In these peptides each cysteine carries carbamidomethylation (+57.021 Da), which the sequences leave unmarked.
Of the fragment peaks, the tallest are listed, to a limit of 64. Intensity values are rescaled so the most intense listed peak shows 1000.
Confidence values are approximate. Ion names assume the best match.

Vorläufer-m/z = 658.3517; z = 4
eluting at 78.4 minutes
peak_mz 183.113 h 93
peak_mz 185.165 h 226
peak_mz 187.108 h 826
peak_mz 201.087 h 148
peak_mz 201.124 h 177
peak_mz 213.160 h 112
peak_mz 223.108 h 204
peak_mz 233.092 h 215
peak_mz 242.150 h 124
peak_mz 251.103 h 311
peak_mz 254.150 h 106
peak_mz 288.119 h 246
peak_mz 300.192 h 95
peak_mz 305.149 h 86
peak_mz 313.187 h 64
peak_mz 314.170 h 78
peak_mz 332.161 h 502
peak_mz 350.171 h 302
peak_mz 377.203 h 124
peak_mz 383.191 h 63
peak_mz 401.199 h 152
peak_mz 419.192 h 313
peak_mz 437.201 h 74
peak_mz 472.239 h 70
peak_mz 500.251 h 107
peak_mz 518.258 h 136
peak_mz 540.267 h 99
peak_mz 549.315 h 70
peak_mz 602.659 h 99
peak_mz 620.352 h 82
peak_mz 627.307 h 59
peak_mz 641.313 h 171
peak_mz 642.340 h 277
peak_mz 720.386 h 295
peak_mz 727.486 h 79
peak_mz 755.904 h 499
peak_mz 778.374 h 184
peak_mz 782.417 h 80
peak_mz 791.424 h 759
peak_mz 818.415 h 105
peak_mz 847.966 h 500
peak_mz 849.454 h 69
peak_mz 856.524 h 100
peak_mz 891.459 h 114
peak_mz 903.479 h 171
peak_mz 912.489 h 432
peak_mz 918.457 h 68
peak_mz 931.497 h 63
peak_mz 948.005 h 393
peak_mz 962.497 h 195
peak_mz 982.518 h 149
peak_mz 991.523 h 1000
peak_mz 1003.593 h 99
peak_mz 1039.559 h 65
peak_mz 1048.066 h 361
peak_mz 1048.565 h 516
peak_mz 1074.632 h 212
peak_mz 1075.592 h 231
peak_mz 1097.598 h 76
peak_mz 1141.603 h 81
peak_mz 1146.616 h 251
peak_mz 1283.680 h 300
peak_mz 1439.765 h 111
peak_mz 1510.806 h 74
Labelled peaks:
y3 +TEK: 377.203
y4 +Y: 540.267
y5 +T: 641.313
y6 +H: 778.374
y7 +L: 891.459
y8 +A: 962.497
y10 +AL: 1146.616
y11 +H: 1283.680
y11^2+: 642.340
y13 +GV: 1439.765
y13^2+: 720.386
y14 +A: 1510.806
y14^2+: 755.904
y15^2+ +A: 791.424
y16^2+ +L: 847.966
y17^2+ +E: 912.489
y18^2+ +A: 948.005
y19^2+ +S: 991.523
y20^2+ +L: 1048.066
y21^2+ +V: 1097.598
b2 +SV: 187.108
b3 +Y: 350.171
b4 +S: 437.201
y15-18^2+: 782.417
y17-18^2+: 903.479
y19-18^2+: 982.518
y20-17^2+: 1039.559
b3-18: 332.161
b4-18: 419.192
b5-18: 518.258
b9-18: 918.457
int LS-18: 183.113
int VL-28: 185.165
int AE: 201.087
int LS: 201.124
int VL: 213.160
int YS-28: 223.108
int YS-18: 233.092
int YS: 251.103
int SAE: 288.119
int SVL: 300.192
int LAAG: 313.187
int AEL: 314.170
int LSAE: 401.199
y20^2+ isotope: 1048.565
Best hit: SVYSVLSAELAAGVHALALHTYTEK
Probability: 99%
Precursor mass error: +1.0 ppm; Explained intensity: 86%; Cleavages seen: 19 of 24; Protein match: DNA-binding transcriptional regulator BolA (bolA, A0A6L9JMN3); Observed mass: 2629.378 Da

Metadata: This sample is of Photorhabdus laumondii origin. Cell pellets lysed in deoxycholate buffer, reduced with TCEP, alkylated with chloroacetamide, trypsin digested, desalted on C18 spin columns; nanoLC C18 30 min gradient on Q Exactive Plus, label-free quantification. Proteolytic enzyme: trypsin.